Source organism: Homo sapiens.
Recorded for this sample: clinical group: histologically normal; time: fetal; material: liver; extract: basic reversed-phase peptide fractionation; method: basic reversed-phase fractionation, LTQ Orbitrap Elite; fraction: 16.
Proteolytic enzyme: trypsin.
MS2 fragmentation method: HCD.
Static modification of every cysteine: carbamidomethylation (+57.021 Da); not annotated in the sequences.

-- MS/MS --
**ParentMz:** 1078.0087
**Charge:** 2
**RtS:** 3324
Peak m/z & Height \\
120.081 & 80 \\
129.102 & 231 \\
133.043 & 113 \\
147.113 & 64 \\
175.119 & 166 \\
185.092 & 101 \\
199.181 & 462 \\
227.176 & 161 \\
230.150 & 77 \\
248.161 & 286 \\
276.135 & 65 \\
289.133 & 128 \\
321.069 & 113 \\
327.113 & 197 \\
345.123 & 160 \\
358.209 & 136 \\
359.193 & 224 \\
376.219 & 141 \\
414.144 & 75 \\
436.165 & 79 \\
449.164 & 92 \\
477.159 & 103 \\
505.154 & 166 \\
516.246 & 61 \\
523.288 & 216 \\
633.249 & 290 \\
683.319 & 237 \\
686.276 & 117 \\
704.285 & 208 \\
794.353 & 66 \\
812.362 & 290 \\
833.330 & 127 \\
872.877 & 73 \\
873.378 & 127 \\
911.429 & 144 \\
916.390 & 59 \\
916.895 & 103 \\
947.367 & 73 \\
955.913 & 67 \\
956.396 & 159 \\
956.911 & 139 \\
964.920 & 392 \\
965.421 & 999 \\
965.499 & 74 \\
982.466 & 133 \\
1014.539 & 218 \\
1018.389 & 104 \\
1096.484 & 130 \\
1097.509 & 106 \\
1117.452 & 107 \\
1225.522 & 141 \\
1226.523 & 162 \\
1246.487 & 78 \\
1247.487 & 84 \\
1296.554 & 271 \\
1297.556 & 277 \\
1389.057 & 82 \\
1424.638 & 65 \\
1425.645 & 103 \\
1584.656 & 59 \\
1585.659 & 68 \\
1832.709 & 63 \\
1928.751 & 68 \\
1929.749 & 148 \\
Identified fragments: y1 (147.113), y2 (248.161), y3 (376.219), y4 (523.288), y5 (683.319), y6 (812.362), y7 (911.429), y8 (982.466), y14(2+) (872.877), y15(2+) (916.390), y16(2+) (964.920), b2 (227.176), y1-H2O (129.102), y2-H2O (230.150), y3-H2O (358.209), y3-NH3 (359.193), y6-H2O (794.353), y16-H2O(2+) (955.913), a2 (199.181), int(PS) (185.092), int(FQ) (276.135), int(CK) (289.133), int(CC) (321.069), int(PSC-H2O) (327.113), int(PSC) (345.123), int(CFQ) (436.165), int(CCK) (449.164), int(PSCC) (505.154), int(PSCCK) (633.249), int(PSCCKA) (704.285), imm F (120.081), imm C(cam) (133.043), y14(2+) iso1 (873.378), y15(2+) iso1 (916.895)
Shortlist:
- IIPSCCKAENAVECFQTK - high
PTMs: only the fixed ones
Molecular formula: C90H147N25O30S3
Share of listed intensity explained: 55%
Bonds covered: 11 of 17
Protein match: Alpha-fetoprotein (AFP, P02771)
Precursor neutral mass: 2154.003 Da